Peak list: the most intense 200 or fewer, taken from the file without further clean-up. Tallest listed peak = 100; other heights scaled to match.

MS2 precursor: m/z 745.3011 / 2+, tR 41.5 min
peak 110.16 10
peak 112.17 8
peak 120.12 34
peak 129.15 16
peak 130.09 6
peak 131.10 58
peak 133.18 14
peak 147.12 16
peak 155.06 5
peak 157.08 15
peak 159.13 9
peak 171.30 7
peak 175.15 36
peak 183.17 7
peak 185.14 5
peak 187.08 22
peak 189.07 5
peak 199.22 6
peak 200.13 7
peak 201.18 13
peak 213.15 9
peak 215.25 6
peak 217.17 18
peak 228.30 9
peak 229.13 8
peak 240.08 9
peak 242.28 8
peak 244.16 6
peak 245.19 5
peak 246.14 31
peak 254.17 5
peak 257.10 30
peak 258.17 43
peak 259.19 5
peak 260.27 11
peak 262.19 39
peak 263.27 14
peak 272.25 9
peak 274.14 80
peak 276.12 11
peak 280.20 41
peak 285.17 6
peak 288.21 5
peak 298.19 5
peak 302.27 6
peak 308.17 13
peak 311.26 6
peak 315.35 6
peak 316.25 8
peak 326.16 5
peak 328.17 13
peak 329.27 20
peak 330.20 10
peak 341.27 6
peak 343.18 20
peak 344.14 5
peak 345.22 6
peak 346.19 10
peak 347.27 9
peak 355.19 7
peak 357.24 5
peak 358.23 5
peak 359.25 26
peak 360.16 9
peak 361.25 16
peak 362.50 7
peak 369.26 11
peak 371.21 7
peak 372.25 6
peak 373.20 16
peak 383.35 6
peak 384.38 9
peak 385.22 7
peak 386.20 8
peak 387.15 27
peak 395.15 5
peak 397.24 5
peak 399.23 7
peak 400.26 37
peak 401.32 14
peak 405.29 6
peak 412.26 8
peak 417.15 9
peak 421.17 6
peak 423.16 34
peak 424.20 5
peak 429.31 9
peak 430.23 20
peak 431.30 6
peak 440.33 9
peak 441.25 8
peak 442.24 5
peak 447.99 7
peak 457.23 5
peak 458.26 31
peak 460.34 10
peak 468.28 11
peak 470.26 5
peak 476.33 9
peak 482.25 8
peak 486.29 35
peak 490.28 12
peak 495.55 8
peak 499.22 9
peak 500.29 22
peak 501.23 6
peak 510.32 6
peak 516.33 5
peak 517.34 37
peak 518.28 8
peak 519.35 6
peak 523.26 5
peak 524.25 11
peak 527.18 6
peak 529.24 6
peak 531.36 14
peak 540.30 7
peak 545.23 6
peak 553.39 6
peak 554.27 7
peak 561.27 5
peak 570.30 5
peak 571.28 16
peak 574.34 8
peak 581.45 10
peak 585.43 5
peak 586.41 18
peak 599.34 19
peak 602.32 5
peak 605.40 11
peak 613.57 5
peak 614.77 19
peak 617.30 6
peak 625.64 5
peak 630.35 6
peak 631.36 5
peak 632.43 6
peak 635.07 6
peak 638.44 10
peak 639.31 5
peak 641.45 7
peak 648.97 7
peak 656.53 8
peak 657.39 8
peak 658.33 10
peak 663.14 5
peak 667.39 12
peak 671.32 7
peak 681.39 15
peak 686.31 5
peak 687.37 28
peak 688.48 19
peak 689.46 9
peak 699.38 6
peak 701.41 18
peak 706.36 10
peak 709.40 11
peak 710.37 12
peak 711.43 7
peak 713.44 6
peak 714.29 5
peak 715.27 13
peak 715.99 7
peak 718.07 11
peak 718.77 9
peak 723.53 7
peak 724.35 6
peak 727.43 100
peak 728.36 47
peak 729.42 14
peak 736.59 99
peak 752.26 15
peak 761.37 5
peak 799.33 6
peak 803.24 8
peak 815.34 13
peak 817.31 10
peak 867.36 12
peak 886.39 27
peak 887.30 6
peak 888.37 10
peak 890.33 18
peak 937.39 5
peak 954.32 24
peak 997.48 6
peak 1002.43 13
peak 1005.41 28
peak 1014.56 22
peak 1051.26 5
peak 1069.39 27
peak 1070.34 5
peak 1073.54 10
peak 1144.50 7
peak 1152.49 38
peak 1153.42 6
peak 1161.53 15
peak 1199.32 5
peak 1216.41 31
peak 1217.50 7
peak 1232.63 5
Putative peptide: IC(+57.02)FDSDNNTM(+15.99)EK - confident
PTMs: carbamidomethylation on C2 and oxidation on M10
Chemical formula: C59H92N16O25S2
Error: +1.0 ppm
Matched intensity: 18%
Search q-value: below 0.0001
Order not shown by the fragments: I1-C2
Peak annotations: 147.12 y1 | 276.12 y2 | 423.16 y3 | 524.25 y4 | 638.44 y5 | 752.26 y6 | 867.36 y7 | 954.32 y8 | 1069.39 y9 | 1216.41 y10 | 274.14 b2 | 421.17 b3 | 129.15 y1-H2O | 246.14 a2 | 736.59 precursor-H2O(2+) | 120.12 immonium F | 424.20 y3+i | 639.31 y5+i | 1070.34 y9+i | 1217.50 y10+i

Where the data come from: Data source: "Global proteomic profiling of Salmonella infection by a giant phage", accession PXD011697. Origin (species): Salmonella phage SPN3US. The study asks whether mass spectrometry can characterise the proteome of the giant Salmonella phage SPN3US during liquid infection of Salmonella Typhimurium. Cultures were infected with phage or mock-infected with buffer and sampled at several time points after infection. Whole-cell proteins were separated by SDS-PAGE and each lane was cut into slices for LC-MS/MS. The sample: material: cells; medium: M9CA medium with glucose. For digestion, trypsin was used. Note that the instrument was Orbitrap Fusion Lumos. Fragment m/z values are accurate only to about 0.5.